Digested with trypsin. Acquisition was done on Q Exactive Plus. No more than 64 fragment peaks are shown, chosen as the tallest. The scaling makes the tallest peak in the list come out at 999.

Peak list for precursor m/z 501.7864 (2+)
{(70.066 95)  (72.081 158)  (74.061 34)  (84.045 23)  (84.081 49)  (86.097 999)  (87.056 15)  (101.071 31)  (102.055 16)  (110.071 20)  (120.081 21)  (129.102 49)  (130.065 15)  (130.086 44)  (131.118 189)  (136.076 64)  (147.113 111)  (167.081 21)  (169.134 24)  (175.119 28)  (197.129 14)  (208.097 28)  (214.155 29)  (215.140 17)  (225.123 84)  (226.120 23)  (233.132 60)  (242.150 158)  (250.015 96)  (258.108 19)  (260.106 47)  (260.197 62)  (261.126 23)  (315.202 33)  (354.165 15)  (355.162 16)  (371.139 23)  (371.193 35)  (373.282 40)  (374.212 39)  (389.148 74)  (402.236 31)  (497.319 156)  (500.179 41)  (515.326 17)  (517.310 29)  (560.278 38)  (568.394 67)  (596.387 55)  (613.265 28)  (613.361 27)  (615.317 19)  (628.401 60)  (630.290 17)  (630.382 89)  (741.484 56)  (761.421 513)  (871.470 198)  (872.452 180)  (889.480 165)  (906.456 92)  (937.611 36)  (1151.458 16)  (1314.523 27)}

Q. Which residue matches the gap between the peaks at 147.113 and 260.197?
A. The two peaks differ by 113.084; this matches leucine or isoleucine (L/I), residue mass 113.084.

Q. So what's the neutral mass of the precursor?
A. In daltons, 1001.558, from (m/z − 1.00728) × 2.

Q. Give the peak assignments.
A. immonium E-18 = 84.045, immonium K-17 = 84.081, immonium L/I = 86.097, immonium Q = 101.071, immonium E = 102.055, y1-18 = 129.102, y1-17 = 130.086, y1 = 147.113, a2 = 214.155, b2-17 = 225.123, b2 = 242.150, internal-QE = 258.108, internal-QM = 260.106, y2 = 260.197, internal-MQE-18 = 371.139, internal-QEL = 371.193, y3 = 373.282, internal-MQE = 389.148, b5-17 = 613.265, y5-17 = 613.361, b5 = 630.290, y5 = 630.382, y6 = 761.421, y7-18 = 871.470, y7-17 = 872.452, y7 = 889.480

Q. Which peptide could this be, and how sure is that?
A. IQMQELIK, probability 0.99

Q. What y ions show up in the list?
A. y1, y2, y3, y5, y6 and y7.

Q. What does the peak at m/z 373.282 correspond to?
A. mz=373.282; ion=y3; description=the last 3 residues (LIK), charge 1+